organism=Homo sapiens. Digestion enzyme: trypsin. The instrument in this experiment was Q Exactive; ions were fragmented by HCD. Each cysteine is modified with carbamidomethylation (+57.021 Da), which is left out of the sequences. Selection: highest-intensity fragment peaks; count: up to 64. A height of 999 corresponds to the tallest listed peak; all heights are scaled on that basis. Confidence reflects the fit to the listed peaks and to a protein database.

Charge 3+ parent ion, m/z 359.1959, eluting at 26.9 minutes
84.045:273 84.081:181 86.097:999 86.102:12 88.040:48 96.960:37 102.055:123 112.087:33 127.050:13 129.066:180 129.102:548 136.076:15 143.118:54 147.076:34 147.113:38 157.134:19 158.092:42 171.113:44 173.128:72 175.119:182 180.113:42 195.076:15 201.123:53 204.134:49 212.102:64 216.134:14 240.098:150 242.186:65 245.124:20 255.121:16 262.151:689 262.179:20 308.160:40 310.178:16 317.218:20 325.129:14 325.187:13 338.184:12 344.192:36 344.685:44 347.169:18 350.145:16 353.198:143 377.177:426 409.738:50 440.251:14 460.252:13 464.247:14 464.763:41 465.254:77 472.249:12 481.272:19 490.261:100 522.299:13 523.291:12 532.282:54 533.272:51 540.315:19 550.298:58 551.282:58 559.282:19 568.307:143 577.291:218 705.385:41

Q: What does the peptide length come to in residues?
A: Peptide length = 9 residues.

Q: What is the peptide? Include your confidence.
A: EQIKSLN(deam)SR
Match probability: 0.99
Next best: none found

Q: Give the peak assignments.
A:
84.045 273 imm E-H2O
84.081 181 imm K-NH3
86.097 999 imm L/I
86.102 12 n/a
88.040 48 n/a
96.960 37 n/a
102.055 123 a_1
112.087 33 imm R-NH3
127.050 13 n/a
129.066 180 n/a
129.102 548 n/a
136.076 15 n/a
143.118 54 n/a
147.076 34 n/a
147.113 38 n/a
157.134 19 n/a
158.092 42 y_1-NH3
171.113 44 n/a
173.128 72 SL-CO internal
175.119 182 y_1
180.113 42 n/a
195.076 15 n/a
201.123 53 SL internal
204.134 49 n/a
212.102 64 n/a
216.134 14 KS internal
240.098 150 b_2-H2O
242.186 65 IK internal
245.124 20 y_2-NH3
255.121 16 n/a
262.151 689 y_2
262.179 20 n/a
308.160 40 n/a
310.178 16 n/a
317.218 20 n/a
325.129 14 n/a
325.187 13 n/a
338.184 12 n/a
344.192 36 y_6-H2O^2
344.685 44 y_6-NH3^2
347.169 18 n/a
350.145 16 n/a
353.198 143 y_6^2
377.177 426 y_3
409.738 50 y_7^2
440.251 14 n/a
460.252 13 n/a
464.247 14 n/a
464.763 41 y_8-H2O^2
465.254 77 y_8-NH3^2
472.249 12 y_4-H2O
481.272 19 b_4-H2O
490.261 100 y_4
522.299 13 n/a
523.291 12 n/a
532.282 54 n/a
533.272 51 n/a
540.315 19 n/a
550.298 58 n/a
551.282 58 n/a
559.282 19 y_5-H2O
568.307 143 b_5-H2O
577.291 218 y_5
705.385 41 y_6

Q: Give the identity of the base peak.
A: Ion: imm L/I. m/z: 86.097. Corresponds to the immonium ion of leucine or isoleucine.

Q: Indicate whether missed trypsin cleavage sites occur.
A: missed=1; after K4.

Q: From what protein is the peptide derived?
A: Keratin, type II cuticular Hb3 (KRT83, P78385), residues 113 to 121; it is shared, with other genes numbering 3.

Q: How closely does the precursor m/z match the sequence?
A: The calculated value is m/z 359.1963, and the resulting error is -1.0 ppm.